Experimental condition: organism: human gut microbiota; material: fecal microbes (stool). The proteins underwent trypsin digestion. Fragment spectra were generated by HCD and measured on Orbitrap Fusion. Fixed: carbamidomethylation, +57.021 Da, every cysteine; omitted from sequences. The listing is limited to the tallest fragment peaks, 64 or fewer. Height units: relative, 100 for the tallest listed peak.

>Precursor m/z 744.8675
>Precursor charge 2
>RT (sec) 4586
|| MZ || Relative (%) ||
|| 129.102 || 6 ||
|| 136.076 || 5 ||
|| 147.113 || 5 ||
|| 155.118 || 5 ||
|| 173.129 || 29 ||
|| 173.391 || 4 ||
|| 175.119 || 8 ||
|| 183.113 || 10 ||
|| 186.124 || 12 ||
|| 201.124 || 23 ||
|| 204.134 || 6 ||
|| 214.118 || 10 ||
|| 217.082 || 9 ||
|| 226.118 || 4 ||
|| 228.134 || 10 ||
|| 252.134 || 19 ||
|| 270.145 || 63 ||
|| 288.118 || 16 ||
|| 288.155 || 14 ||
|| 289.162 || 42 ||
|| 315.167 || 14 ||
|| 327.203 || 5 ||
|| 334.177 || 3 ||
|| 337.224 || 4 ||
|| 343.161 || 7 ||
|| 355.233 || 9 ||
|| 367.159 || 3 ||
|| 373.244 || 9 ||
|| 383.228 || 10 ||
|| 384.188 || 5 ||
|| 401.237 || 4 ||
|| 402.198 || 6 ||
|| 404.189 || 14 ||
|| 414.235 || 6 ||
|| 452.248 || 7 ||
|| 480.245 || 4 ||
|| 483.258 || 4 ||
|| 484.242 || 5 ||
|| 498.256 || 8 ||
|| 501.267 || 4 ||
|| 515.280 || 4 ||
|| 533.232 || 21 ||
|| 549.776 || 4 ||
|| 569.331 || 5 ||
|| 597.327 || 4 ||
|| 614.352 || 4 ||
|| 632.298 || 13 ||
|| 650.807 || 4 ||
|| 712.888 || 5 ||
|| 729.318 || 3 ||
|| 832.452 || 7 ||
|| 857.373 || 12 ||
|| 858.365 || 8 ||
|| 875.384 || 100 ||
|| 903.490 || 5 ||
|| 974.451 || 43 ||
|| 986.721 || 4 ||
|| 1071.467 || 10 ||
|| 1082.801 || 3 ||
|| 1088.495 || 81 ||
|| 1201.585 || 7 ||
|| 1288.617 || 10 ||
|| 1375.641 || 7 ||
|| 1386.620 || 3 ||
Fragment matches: 175.119 [y_1 +R], 289.162 [y_2 +N], 404.189 [y_3 +S[Formyl]], 533.232 [y_4 +E], 632.298 [y_5 +V], 875.384 [y_7 +EN], 974.451 [y_8 +V], 1088.495 [y_9 +N], 1201.585 [y_10 +I], 1288.617 [y_11 +S], 1375.641 [y_12 +S], 201.124 [b_2 +LS], 288.155 [b_3 +S], 401.237 [b_4 +I], 515.280 [b_5 +N], 614.352 [b_6 +V], 729.318 [y_6-NH3], 857.373 [y_7-H2O], 858.365 [y_7-NH3], 1071.467 [y_9-NH3], 183.113 [b_2-H2O], 270.145 [b_3-H2O], 383.228 [b_4-H2O], 498.256 [b_5-NH3], 597.327 [b_6-NH3], 173.129 [a_2], 373.244 [a_4], 186.124 [int(NV-CO)], 214.118 [int(NV)], 228.134 [int(IN)], 315.167 [int(SIN)], 327.203 [int(INV)], 343.161 [int(NVE)], 402.198 [int(SSIN)], 414.235 [int(SINV)]
Best hit: LSSINVENVES[Formyl]NR (good)
Mods: formylation on S11
Chemical formula: C60H101N19O25
Theoretical neutral mass: 1487.7216 Da
Share of listed intensity explained: 79%
Bond coverage: 11 of 12
Observed mass: 1487.720 Da